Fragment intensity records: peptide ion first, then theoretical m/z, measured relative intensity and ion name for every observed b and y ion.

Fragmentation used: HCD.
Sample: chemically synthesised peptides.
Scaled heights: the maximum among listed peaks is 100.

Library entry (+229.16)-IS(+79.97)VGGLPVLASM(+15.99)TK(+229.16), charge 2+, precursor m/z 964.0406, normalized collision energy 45
1032.569, 2 <b8> | 836.448, 8 <b6> |
782.428, 2 <y5> | 723.364, 6 <b5> |
666.343, 3 <b4> | 510.253, 6 <b2> |
477.323, 39 <y2> | 376.276, 100 <y1> |
343.254, 61 <b1>

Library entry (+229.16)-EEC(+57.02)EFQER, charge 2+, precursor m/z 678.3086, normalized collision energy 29
1181.498, 42 <b7> | 1052.456, 27 <b6> |
997.404, 21 <y7> | 924.397, 34 <b5> |
868.362, 24 <y6> | 777.329, 85 <b4> |
708.331, 6 <y5> | 648.286, 19 <b3> |
579.289, 61 <y4> | 488.255, 33 <b2> |
432.220, 5 <y3> | 359.213, 29 <b1> |
304.162, 8 <y2> | 175.119, 100 <y1>

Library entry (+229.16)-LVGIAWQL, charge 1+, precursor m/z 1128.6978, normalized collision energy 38
997.603, 2 <b7> | 869.545, 5 <b6> |
683.465, 47 <b5> | 612.428, 61 <b4> |
499.344, 100 <b3> | 442.323, 41 <b2> |
343.254, 69 <b1> | 260.160, 2 <y2>

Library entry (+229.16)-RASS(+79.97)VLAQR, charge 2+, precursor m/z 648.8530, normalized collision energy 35
911.435, 10 <y8> | 586.367, 68 <y5> |
561.797, 8 <b8(2+)> | 487.299, 24 <y4> |
457.308, 13 <b2> | 386.271, 45 <b1> |
374.215, 30 <y3> | 303.178, 23 <y2> |
175.119, 100 <y1>

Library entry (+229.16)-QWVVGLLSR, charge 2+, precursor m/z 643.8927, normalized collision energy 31
1112.667, 25 <b8> | 1025.635, 30 <b7> |
929.557, 100 <y8> | 912.550, 66 <b6> |
799.466, 52 <b5> | 743.477, 45 <y7> |
742.445, 39 <b4> | 545.341, 28 <y5> |
544.308, 40 <b2> | 488.319, 4 <y4> |
375.235, 6 <y3> | 358.229, 90 <b1> |
262.151, 9 <y2> | 175.119, 59 <y1>

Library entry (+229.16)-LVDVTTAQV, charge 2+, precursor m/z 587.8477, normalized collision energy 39
929.551, 5 <b7> | 858.513, 13 <b6> |
757.466, 21 <b5> | 656.418, 44 <b4> |
557.350, 100 <b3> | 442.323, 15 <b2> |
343.254, 18 <b1> | 317.182, 1 <y3> |
246.145, 8 <y2> | 118.086, 4 <y1>

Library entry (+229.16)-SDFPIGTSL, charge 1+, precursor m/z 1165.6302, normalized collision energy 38
947.504, 1 <b7> | 846.456, 4 <b6> |
789.434, 6 <b5> | 676.350, 16 <b4> |
587.340, 3 <y6> | 579.298, 29 <b3> |
432.229, 100 <b2> | 317.202, 8 <b1> |
219.134, 2 <y2>

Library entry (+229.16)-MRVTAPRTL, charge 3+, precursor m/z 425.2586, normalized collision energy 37
788.465, 6 <b5> | 757.457, 21 <y7> |
717.428, 2 <b4> | 658.388, 58 <y6> |
557.341, 48 <y5> | 486.303, 100 <y4> |
457.283, 6 <y8(2+)> | 443.263, 14 <b6(2+)> |
394.736, 70 <b5(2+)> | 389.251, 6 <y3> |
379.232, 6 <y7(2+)> | 361.211, 39 <b1> |
359.218, 16 <b4(2+)> | 329.698, 1 <y6(2+)> |
308.694, 3 <b3(2+)> | 279.174, 1 <y5(2+)> |
259.160, 69 <b2(2+)> | 243.655, 20 <y4(2+)> |
233.150, 18 <y2> | 132.102, 21 <y1>

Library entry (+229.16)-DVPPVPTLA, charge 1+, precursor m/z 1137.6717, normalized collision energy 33
1048.624, 2 <b8> | 935.540, 3 <b7> |
737.440, 37 <b5> | 694.413, 70 <y7> |
638.371, 10 <b4> | 597.361, 3 <y6> |
541.318, 37 <b3> | 500.308, 1 <y5> |
444.266, 100 <b2> | 401.239, 25 <y4> |
345.197, 70 <b1> | 304.187, 1 <y3> |
203.139, 3 <y2>

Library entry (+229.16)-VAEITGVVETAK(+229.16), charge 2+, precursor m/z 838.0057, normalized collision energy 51
899.540, 3 <b7> | 800.472, 17 <b6> |
776.472, 2 <y5> | 743.450, 10 <b5> |
677.403, 3 <y4> | 642.402, 17 <b4> |
548.361, 7 <y3> | 529.318, 100 <b3> |
447.313, 9 <y2> | 400.276, 74 <b2> |
376.276, 21 <y1> | 329.239, 93 <b1>

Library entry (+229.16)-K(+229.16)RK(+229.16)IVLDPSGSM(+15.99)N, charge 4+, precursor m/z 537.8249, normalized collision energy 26
935.098, 2 <b11(2+)> | 771.029, 6 <b7(2+)> |
672.746, 100 <b12(3+)> | 623.734, 79 <b11(3+)> |
608.234, 5 <y6> | 594.724, 45 <b10(3+)> |
575.717, 21 <b9(3+)> | 546.706, 2 <b8(3+)> |
514.355, 93 <b7(3+)> | 424.150, 2 <y4> |
367.128, 5 <y3> | 280.096, 19 <y2> |
133.061, 66 <y1>

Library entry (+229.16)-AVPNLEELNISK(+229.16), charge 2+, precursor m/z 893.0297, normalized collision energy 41
1385.784, 7 <y10> | 1288.731, 1 <y9> |
1209.668, 4 <b9> | 1174.688, 2 <y8> |
1095.625, 2 <b8> | 1061.604, 3 <y7> |
982.541, 7 <b7> | 932.561, 5 <y6> |
853.498, 5 <b6> | 803.519, 9 <y5> |
724.456, 4 <b5> | 690.435, 13 <y4> |
611.371, 9 <b4> | 576.392, 10 <y3> |
463.308, 24 <y2> | 400.276, 50 <b2> |
376.276, 14 <y1> | 301.207, 100 <b1>

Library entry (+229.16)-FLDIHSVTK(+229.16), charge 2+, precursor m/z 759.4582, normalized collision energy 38
1142.641, 6 <b8> | 1141.678, 5 <y8> |
1041.593, 3 <b7> | 1028.594, 12 <y7> |
942.525, 10 <b6> | 913.567, 24 <y6> |
855.493, 17 <b5> | 800.483, 31 <y5> |
718.434, 26 <b4> | 663.424, 41 <y4> |
605.350, 100 <b3> | 576.392, 14 <y3> |
490.323, 13 <b2> | 477.323, 26 <y2> |
400.745, 4 <y5(2+)> | 377.239, 27 <b1> |
376.276, 57 <y1>

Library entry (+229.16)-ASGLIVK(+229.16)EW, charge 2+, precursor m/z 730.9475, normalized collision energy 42
1160.688, 7 <y8> | 1073.656, 6 <y7> |
1016.634, 2 <y6> | 903.550, 9 <y5> |
790.466, 21 <y4> | 770.497, 33 <b6> |
691.398, 29 <y3> | 671.429, 73 <b5> |
628.903, 10 <b8(2+)> | 564.381, 14 <b7(2+)> |
558.345, 100 <b4> | 445.261, 43 <b3> |
388.239, 17 <b2> | 301.207, 28 <b1> |
205.097, 1 <y1>